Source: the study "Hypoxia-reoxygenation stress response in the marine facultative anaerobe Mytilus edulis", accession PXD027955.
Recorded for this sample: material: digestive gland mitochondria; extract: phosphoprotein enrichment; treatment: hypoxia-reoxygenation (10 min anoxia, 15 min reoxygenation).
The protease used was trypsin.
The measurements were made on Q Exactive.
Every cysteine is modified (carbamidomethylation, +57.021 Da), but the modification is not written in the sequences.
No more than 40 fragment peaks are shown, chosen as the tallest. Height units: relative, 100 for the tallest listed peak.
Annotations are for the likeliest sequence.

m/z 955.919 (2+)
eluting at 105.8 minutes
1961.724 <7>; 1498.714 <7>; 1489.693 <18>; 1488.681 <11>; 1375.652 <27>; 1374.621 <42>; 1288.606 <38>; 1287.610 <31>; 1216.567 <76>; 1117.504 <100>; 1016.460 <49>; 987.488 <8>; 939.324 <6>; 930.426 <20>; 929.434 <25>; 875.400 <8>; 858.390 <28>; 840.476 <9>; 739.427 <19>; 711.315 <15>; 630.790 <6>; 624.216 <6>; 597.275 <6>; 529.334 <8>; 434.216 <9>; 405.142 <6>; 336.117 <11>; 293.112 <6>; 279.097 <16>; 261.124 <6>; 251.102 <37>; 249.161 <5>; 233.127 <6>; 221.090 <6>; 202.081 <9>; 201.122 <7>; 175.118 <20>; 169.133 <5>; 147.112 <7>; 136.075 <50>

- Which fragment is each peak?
  136.075 -> Y immonium | 175.118 -> y1 | 201.122 -> internal VT | 202.081 -> internal SN | 221.090 -> internal YG | 251.102 -> a2 | 279.097 -> b2 | 336.117 -> b3 | 405.142 -> b4-H2O | 434.216 -> y3 | 597.275 -> y4 | 624.216 -> b6 | 711.315 -> y5 | 858.390 -> y6 | 929.434 -> y7 | 1016.460 -> y8 | 1117.504 -> y9 | 1216.567 -> y10 | 1287.610 -> y11 | 1288.606 -> y11+i | 1374.621 -> y12 | 1488.681 -> y13 | 1489.693 -> y13+i

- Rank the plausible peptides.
  DYGSNSAVTSAFNYMQR, near certain, 99%

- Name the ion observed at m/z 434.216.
  At m/z 434.216: y3, corresponding to the last 3 residues (MQR), charge 1+.

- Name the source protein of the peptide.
  Tetraspanin (MEDL_24028, A0A8S3RYR7), residues 132 to 148.

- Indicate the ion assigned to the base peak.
  m/z 1117.504 corresponds to y9, i.e. the last 9 residues (TSAFNYMQR), charge 1+.